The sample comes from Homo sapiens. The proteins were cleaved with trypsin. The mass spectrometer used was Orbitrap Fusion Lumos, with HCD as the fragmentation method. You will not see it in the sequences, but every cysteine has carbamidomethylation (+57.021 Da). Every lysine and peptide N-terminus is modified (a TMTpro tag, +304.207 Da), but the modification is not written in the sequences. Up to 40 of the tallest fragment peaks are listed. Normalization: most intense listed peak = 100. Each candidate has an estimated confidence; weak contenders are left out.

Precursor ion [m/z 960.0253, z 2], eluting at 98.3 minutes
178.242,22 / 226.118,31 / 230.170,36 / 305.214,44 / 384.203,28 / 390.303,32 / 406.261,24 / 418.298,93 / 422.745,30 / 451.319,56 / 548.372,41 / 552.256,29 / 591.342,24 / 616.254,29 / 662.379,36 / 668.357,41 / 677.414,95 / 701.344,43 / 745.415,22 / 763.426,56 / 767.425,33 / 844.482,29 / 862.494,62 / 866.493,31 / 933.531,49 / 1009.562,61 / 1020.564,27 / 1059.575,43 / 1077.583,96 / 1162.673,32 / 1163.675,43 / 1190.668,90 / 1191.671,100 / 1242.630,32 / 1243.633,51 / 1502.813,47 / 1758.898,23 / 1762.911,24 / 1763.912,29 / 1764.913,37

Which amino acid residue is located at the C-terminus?
Lysine (K)

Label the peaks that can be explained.
305.214 is tag ion; 451.319 is y1; 668.357 is b3; 677.414 is y3; 767.425 is b4; 866.493 is b5; 1242.630 is b8

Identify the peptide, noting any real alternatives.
{"SFEVVFNDPEK": "high, 99%"}

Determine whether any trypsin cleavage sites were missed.
None.

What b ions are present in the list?
b3, b4, b5 and b8.